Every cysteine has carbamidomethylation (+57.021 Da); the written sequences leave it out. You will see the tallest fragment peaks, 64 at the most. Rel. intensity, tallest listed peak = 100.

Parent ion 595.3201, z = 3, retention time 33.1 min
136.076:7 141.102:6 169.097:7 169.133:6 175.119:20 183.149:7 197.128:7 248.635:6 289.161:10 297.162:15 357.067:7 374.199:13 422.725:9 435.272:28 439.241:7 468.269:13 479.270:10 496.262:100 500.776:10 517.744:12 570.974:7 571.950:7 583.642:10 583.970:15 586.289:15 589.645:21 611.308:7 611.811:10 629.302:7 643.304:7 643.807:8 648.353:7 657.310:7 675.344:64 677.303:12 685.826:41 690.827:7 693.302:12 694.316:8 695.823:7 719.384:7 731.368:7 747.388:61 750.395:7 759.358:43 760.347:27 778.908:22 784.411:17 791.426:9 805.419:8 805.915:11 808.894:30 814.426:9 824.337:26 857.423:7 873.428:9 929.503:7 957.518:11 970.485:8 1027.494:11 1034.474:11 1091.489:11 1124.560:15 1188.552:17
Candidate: GR(me)GGFGQGIRPHDIFR, 99%
Calculated monoisotopic mass: 1782.9390 Da; Precursor mass error: -0.3 ppm; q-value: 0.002; Species: Homo sapiens; Neutral mass: 1782.938 Da
Annotation: y_1 (175.119) | b_9++ (422.725) | y_3 (435.272) | b_10++ (500.776) | prec-NH3+++ (589.645) | y_11++ (648.353) | b_7-NH3 (657.310) | b_13++ (675.344) | y_13++ (750.395) | y_14++ (778.908) | y_6 (784.411) | b_15++ (805.419) | b_15++ 13C (805.915)

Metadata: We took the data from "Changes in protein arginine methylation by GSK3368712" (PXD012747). Species sampled: Homo sapiens. Cleavage enzyme: trypsin. Note that fragmentation was by HCD.